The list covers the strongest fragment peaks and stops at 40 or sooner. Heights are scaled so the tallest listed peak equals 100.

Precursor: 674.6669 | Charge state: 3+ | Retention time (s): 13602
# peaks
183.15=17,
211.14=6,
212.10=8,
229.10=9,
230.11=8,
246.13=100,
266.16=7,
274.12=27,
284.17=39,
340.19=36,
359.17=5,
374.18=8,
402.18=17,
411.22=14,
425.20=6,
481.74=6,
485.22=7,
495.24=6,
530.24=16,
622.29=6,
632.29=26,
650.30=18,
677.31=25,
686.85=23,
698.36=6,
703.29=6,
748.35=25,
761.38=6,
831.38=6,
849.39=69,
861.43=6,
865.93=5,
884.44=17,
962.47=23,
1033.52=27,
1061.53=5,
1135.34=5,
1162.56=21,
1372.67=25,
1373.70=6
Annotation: 284.17 = y2, 530.24 = y4, 677.31 = y5, 748.35 = y6, 849.39 = y7, 425.20 = y7^2+, 962.47 = y8, 481.74 = y8^2+, 1033.52 = y9, 1162.56 = y10, 686.85 = y12^2+, 274.12 = b2, 402.18 = b3, 650.30 = b5, 266.16 = y2-H2O, 831.38 = y7-H2O, 865.93 = y15-H2O^2+, 485.22 = b4-H2O, 632.29 = b5-H2O, 246.13 = a2, 183.15 = int PL-CO, 211.14 = int PL, 212.10 = int QT-H2O, 230.11 = int QT, 340.19 = int PLE, 411.22 = int PLEA
Rank 1: C[+57.0215]LQTFPLEAITAFMDHK
Estimated confidence: 99%
Modified residues: carbamidomethylation on C1 | Elemental formula: C91H140N22O26S2 | Monoisotopic mass: 2020.9751 Da | Precursor mass error: +1.9 ppm | Matched intensity: 84% | Bonds covered: 11 of 16 | Protein match: Zinc finger protein 296 (ZNF296, Q8WUU4) | Taxon: Homo sapiens

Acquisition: The sample was sourced from Homo sapiens. Sample conditions: material: peripheral blood mononuclear cell nuclear extract; treatment: none (nuclear proteome); extract: nuclear extract, FASP digest; method: label-free, SAX fractionation; fraction: SAX pH 4. Digestion: trypsin. Fragment ions were generated by HCD.